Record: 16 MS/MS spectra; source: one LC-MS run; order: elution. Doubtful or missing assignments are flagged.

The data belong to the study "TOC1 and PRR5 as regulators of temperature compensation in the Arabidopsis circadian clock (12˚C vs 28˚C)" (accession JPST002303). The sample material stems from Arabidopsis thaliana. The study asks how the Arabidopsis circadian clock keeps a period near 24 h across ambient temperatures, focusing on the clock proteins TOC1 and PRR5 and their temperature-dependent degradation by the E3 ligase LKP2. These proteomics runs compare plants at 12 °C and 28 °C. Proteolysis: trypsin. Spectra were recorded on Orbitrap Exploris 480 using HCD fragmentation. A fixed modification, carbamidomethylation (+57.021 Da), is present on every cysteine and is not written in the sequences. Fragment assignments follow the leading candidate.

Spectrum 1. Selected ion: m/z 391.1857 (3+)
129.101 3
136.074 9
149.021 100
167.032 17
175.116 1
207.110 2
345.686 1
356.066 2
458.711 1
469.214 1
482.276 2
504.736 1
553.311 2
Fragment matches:
136.07  immonium Y
175.12  y1
207.11  a2
482.28  y4
504.74  y9++
553.31  y5
Top hit: YASCHAHLGR
Confidence in the match: 0.90

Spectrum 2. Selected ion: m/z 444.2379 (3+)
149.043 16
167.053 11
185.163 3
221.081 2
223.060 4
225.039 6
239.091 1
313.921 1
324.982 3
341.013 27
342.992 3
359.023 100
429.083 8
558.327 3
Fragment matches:
185.16  a2
558.33  y5
Top hit: VLSTEQDPSAKR
Confidence in the match: 0.60

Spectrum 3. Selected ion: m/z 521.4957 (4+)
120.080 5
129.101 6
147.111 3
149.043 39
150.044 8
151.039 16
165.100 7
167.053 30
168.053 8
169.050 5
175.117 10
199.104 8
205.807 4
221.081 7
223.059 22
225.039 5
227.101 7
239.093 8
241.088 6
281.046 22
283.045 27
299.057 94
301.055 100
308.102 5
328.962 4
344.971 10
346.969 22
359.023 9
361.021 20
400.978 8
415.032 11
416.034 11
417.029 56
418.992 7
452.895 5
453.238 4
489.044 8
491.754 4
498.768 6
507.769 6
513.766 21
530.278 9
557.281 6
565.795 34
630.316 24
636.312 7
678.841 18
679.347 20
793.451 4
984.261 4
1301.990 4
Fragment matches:
120.08  immonium F
175.12  y1
308.10  b2
452.90  y12+++
530.28  y9++
557.28  y10-NH3++
565.80  y10++
630.32  y11++
678.84  y12++
679.35  y12++ M+1
Top hit: FCASSSSPEASSSQRPNKR
Confidence in the match: 0.90

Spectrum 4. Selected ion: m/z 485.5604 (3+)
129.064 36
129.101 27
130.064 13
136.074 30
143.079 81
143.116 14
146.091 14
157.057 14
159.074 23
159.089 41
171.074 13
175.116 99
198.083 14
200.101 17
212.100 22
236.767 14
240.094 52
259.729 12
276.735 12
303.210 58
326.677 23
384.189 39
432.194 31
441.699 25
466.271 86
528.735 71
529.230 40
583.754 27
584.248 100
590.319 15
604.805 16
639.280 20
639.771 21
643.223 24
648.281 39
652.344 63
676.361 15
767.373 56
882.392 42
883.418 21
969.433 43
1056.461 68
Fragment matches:
136.07  immonium Y
143.08  b2
159.09  immonium W
175.12  y1
200.10  internal AQ
303.21  y2
326.68  y4++
384.19  y5++
441.70  y6++
466.27  y3
528.74  y8++
583.75  y9-H2O++
584.25  y9-NH3++
648.28  y10-NH3++
652.34  y4
767.37  y5
882.39  y6
969.43  y7
1056.46  y8
Top hit: AAQQSSDDWYKR
Confidence in the match: 0.99

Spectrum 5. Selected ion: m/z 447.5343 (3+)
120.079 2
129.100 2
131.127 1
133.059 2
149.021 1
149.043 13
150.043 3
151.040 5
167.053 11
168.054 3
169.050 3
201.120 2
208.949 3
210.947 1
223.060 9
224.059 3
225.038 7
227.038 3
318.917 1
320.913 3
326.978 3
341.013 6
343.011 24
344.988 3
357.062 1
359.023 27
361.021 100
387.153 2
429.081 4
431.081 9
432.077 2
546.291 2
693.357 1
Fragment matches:
120.08  immonium F
546.29  y5
693.36  y6
Top hit: DCGVESFGADRK
Confidence in the match: 0.60

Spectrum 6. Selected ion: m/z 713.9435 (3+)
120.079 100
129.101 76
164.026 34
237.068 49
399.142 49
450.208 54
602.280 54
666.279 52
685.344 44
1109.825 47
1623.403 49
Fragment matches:
120.08  immonium F
399.14  b3
450.21  y4
666.28  y6
Top hit: TCHPEPCDSFNESEAGM(ox)R
Confidence in the match: 0.60

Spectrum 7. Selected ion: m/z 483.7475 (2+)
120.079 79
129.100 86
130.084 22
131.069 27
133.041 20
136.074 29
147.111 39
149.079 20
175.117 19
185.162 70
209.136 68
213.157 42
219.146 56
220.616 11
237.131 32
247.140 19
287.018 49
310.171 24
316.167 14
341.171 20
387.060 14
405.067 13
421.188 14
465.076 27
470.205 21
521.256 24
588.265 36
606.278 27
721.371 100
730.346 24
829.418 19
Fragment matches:
120.08  immonium F
129.10  y1-H2O
130.08  y1-NH3
133.04  immonium C(cam)
136.07  immonium Y
147.11  y1
209.14  a2
237.13  b2
310.17  y2
421.19  internal FLC
470.21  y3
730.35  y5
829.42  y6
Top hit: HVFLCYK
Confidence in the match: 0.99

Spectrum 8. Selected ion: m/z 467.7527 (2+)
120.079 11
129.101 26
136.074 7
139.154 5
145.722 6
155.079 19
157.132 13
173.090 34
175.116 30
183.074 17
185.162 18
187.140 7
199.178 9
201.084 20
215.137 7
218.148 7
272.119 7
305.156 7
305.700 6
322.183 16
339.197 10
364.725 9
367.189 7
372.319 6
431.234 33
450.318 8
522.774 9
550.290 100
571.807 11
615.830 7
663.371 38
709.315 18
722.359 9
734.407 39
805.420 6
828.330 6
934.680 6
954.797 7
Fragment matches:
120.08  immonium F
175.12  y1
272.12  b3
305.16  y2-NH3
322.18  y2
367.19  b4-H2O
550.29  y4
663.37  y5
Top hit: SPSIDLFR
Confidence in the match: 0.95

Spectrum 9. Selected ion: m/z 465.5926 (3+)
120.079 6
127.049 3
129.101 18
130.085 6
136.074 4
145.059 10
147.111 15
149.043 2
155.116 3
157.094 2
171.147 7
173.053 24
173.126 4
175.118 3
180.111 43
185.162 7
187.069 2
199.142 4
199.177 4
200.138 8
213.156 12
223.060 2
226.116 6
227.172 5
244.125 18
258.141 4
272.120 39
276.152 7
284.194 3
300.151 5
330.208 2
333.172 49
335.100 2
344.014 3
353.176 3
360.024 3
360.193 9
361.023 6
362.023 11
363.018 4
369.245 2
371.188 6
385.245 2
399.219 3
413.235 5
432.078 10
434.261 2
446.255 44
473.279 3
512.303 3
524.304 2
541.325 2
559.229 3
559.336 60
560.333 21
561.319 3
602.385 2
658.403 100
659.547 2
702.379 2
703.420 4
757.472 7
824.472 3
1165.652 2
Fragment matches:
129.10  y1-H2O
130.09  y1-NH3
147.11  y1
187.07  b2
258.14  y2-H2O
276.15  y2
300.15  b3
413.24  b4
Top hit: DALIDAAAHKIEK
Confidence in the match: 0.90
Likely interfering peptide: DGVVLIGEK, charge 2, m/z 465.27; its peaks: b2 173.05, b3 272.12, y3 333.17, b4 371.19, y4 446.26, y5 559.34, y6 658.40, y7 757.47

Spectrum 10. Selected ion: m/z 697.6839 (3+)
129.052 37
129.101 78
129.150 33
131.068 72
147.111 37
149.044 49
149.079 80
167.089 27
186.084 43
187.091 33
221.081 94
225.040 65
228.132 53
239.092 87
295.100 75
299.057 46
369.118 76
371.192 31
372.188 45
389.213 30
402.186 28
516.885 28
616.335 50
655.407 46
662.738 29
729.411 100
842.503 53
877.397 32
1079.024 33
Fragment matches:
129.10  y1-H2O
147.11  y1
186.08  b2
372.19  y3-NH3
389.21  y3
616.34  y5
729.41  y6
842.50  y7
877.40  b8
Top hit: GQM(ox)STKEVDEQILNIQNK
Confidence in the match: 0.90

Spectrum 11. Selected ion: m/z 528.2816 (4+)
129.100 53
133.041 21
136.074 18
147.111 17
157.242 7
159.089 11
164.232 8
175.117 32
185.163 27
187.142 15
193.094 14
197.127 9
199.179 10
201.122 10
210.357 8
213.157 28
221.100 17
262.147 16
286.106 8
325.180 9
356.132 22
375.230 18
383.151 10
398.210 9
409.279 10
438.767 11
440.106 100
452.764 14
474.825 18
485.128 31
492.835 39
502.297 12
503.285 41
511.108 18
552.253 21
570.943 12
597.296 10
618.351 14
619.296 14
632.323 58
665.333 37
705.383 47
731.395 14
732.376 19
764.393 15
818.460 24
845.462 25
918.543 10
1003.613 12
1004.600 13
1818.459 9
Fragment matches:
133.04  immonium C(cam)
175.12  y1
262.15  y2
375.23  y3
452.76  b8++
502.30  b9++
503.29  y4
632.32  y5
731.40  y6
Top hit: KVLGHQQLVSECVEQLSR
Confidence in the match: 0.90
Likely interfering peptide: M(ox)HAPVLVLSDSLKR, charge 3, m/z 527.96; its peaks: b3 356.13, b5 552.25, y5 618.35, b6 665.33, y6 705.38, y7 818.46

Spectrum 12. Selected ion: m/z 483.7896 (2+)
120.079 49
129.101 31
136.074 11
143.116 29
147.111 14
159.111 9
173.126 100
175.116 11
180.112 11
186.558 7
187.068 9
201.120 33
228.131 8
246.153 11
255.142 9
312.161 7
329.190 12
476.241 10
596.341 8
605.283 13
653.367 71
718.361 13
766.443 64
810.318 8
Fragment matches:
173.13  a2
175.12  y1
201.12  b2
228.13  internal LGG
255.14  y2-NH3
312.16  y3-NH3
329.19  y3
596.34  y6
653.37  y7
766.44  y8
Top hit: SILGGPLGPR
Confidence in the match: 0.99

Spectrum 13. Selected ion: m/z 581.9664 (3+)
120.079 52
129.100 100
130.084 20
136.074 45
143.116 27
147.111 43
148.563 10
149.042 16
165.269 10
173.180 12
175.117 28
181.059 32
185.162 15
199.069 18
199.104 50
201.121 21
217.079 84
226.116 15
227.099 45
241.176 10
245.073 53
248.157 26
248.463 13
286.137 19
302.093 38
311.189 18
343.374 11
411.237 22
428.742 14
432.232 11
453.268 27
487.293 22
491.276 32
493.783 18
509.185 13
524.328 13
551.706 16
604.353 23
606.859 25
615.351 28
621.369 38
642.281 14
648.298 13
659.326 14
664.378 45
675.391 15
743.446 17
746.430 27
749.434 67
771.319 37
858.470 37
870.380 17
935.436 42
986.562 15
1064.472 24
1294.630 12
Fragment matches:
129.10  y1-H2O
130.08  y1-NH3
147.11  y1
428.74  y9-H2O++
487.29  y10++
491.28  y5
604.35  y6
642.28  b6
675.39  y7
746.43  y8
771.32  b7
870.38  b8
Top hit: GSREPDEVQAAISGISK
Confidence in the match: 0.90
Likely interfering peptide: DEGIDLLKDKQALQR, charge 3, m/z 581.32; its peaks: y1 175.12, b2 245.07, b3 302.09, y5 615.35, y6 743.45, y7 858.47, y8 986.56

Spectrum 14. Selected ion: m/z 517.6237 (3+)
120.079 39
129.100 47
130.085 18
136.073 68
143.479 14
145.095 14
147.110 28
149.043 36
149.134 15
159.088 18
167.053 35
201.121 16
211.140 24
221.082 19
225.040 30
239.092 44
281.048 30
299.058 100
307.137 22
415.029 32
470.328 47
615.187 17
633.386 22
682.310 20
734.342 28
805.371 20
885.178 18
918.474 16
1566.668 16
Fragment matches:
120.08  immonium F
129.10  y1-H2O
130.09  y1-NH3
136.07  immonium Y
145.10  a2
147.11  y1
470.33  y4
633.39  y5
734.34  b6
805.37  b7
Top hit: ATERFEAIYPLLK
Confidence in the match: 0.90

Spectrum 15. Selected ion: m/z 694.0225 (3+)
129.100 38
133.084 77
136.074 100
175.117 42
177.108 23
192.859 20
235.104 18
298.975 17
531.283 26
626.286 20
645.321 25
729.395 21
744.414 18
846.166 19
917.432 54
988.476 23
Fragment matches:
136.07  immonium Y
175.12  y1
235.10  internal YA
531.28  y4
645.32  y5
729.40  b8
917.43  y8
988.48  y9
Top hit: IGAIM(ox)GLGISYAGSQNDQIR
Confidence in the match: 0.90

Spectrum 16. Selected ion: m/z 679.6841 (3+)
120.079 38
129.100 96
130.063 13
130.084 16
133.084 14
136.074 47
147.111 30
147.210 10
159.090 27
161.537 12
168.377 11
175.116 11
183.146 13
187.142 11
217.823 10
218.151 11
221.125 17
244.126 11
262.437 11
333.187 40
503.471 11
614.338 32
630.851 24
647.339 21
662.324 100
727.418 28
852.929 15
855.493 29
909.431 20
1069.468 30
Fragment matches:
120.08  immonium F
129.10  y1-H2O
130.08  y1-NH3
147.11  y1
159.09  immonium W
244.13  internal AAT
333.19  y2
614.34  b6
647.34  y5
727.42  b7
852.93  b15++
855.49  b8
909.43  y7
1069.47  y8
Top hit: KAATEILQLCFDAKDWK
Confidence in the match: 0.90